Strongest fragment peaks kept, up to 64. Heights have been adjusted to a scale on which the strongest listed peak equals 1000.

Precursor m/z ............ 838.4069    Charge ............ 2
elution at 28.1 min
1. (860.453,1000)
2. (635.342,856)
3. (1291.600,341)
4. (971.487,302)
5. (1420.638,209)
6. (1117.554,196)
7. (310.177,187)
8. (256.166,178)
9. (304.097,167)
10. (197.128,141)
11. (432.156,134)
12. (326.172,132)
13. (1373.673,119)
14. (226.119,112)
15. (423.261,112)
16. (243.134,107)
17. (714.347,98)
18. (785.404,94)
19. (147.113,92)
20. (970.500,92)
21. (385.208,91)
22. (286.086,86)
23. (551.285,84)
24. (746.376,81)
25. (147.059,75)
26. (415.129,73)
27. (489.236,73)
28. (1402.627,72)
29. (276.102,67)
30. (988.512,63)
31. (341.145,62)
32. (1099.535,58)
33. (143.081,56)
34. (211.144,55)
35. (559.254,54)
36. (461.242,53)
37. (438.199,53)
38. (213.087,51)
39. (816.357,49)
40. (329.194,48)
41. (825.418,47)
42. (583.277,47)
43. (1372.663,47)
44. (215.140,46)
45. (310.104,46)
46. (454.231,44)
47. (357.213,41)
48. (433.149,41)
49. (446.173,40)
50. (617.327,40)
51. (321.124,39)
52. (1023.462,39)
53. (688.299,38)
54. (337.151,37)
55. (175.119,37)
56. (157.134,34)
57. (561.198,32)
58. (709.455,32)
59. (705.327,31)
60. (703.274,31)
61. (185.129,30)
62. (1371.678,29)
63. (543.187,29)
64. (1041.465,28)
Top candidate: AAIEC[+71.0371]EQPQPDLYK
Posterior probability: 0.90
Modifications: propionamide on C5
Chemical formula: C73H114N18O25S
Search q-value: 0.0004
Taxon: Homo sapiens
Observed mass: 1674.799 Da
Fragment ions: [(147.11, "y1+"), (310.18, "y2+"), (423.26, "y3+"), (635.34, "y5+"), (860.45, "y7+"), (988.51, "y8+"), (1117.55, "y9+"), (1291.60, "y10+"), (1420.64, "y11+"), (143.08, "b2+"), (256.17, "b3+"), (385.21, "b4+"), (559.25, "b5+"), (688.30, "b6+"), (816.36, "b7+"), (1041.47, "b9+"), (617.33, "y5-H2O+"), (746.38, "y6-NH3+"), (970.50, "y8-H2O+"), (971.49, "y8-NH3+"), (1099.54, "y9-H2O+"), (1402.63, "y11-H2O+"), (1023.46, "b9-H2O+"), (357.21, "a4+"), (157.13, "internal AI-CO"), (185.13, "internal AI"), (213.09, "internal PD"), (215.14, "internal IE-CO"), (226.12, "internal QP"), (243.13, "internal IE"), (276.10, "internal EC[+71.0371]-CO"), (286.09, "internal EC[+71.0371]-H2O"), (304.10, "internal EC[+71.0371]"), (326.17, "internal PDL"), (341.15, "internal QPD"), (432.16, "internal C[+71.0371]EQ"), (438.20, "internal PQPD"), (454.23, "internal QPDL"), (489.24, "internal PDLY"), (551.29, "internal PQPDL"), (561.20, "internal EC[+71.0371]EQ"), (714.35, "internal PQPDLY")]

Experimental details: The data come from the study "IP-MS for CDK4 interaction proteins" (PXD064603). Sample source (organism): Homo sapiens. Flag immunoprecipitation-mass spectrometry was used to find proteins that interact with CDK4, seeking deubiquitinases that control CDK4 stability. HEK-293T cells were transfected with Flag-tagged CDK4 or an empty Flag vector and the anti-Flag pull-downs were compared. The digestion used trypsin. Instrument: Orbitrap Fusion Lumos; fragmentation: HCD.